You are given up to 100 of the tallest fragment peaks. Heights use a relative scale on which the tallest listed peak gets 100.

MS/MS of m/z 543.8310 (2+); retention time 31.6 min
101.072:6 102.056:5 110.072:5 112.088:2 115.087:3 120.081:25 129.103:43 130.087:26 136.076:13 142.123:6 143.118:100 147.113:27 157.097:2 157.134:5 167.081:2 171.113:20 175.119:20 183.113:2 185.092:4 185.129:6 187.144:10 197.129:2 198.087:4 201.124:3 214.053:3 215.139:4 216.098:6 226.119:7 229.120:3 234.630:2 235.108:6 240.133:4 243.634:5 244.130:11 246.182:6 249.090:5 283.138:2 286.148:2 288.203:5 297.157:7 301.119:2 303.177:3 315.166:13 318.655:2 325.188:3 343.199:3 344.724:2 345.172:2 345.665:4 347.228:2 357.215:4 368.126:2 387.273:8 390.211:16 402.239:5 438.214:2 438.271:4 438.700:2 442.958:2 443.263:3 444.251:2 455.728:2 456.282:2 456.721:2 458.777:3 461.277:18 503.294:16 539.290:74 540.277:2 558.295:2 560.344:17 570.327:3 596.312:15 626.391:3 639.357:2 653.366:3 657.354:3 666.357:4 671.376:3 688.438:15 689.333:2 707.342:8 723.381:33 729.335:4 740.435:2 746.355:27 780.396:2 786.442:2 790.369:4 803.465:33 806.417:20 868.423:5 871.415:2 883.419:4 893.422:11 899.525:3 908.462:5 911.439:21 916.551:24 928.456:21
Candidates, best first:
#1 GIIDKVNTVK (99%)
Molecular formula: C48H87N13O15
Theoretical neutral mass: 1085.6445 Da
Share of listed intensity explained: 41%
Backbone bonds with an ion: 8 of 9
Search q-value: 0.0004
Stretches of unproven order: G1-I2
Interpreted peaks: 143.118 = a2 | 129.103 = y1-H2O | 803.465 = y7 | 147.113 = y1 | 130.087 = y1-NH3 | 916.551 = y8 | 171.113 = b2 | 461.277 = y4 | 560.344 = y5 | 688.438 = y6 | 315.166 = int VNT | 297.157 = int VNT-H2O | 246.182 = y2 | 402.239 = y7^2 | 357.215 = int IDK | 626.391 = b6 | 899.525 = y8-NH3 | 458.777 = y8^2 | 443.263 = y4-H2O | 343.199 = int DKV | 347.228 = y3 | 444.251 = y4-NH3 | 344.724 = y6^2 | 456.282 = int IDKV | 786.442 = y7-NH3 | 740.435 = b7
Further peaks fit a co-eluting peptide: ITM(ox)GYLSGAR, 2+, precursor 542.78. Ions: 175.119 = y1 | 215.139 = b2 | 303.177 = y3 | 390.211 = y4 | 503.294 = y5 | 666.357 = y6 | 723.381 = y7

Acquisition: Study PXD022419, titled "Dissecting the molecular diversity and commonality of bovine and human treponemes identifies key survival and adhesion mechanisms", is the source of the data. Experimental condition: organism: Treponema sp. T19; material: cell pellet. Enzyme used for proteolysis: trypsin. Data acquired on Q Exactive.